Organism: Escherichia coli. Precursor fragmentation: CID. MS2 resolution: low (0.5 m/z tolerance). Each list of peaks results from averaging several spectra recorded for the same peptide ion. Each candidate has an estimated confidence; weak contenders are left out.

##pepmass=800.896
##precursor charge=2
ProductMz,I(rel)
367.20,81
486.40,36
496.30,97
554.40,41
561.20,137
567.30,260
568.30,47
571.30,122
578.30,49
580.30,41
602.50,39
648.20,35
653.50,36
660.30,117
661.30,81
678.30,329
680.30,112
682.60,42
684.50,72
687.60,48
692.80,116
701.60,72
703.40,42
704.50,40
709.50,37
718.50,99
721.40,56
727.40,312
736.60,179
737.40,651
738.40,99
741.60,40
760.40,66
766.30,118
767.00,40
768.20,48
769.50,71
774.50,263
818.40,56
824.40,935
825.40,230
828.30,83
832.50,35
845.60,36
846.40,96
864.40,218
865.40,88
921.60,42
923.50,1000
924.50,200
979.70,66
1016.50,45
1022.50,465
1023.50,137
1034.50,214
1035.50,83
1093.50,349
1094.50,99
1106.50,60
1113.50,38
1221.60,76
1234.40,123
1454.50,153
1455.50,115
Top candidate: TDYQAVVSGIAEGYK
Assignment confidence: high, 99%
Monoisotopic mass: 1599.7781 Da
Share of listed intensity explained: 69%
Bonds covered: 11 of 14
Protein: Ribosomal RNA large subunit methyltransferase J (rlmJ, P37634)
Location: 171-185
Protein's organism: Escherichia coli
Residues the ladder does not order: T1-D2, G13-K15
Matched peaks:
367.20: y3
496.30: y4
561.20: b5-H2O
567.30: y5
568.30: y5 isotope
660.30: b6-H2O
678.30: b6
680.30: y6
692.80: y13^2+
737.40: y7
738.40: y7 isotope
760.40: b7-NH3
824.40: y8
825.40: y8 isotope
846.40: b8-H2O
864.40: b8
865.40: b8 isotope
923.50: y9
924.50: y9 isotope
1016.50: b10-H2O
1022.50: y10
1023.50: y10 isotope
1034.50: b10
1035.50: b10 isotope
1093.50: y11
1094.50: y11 isotope
1221.60: y12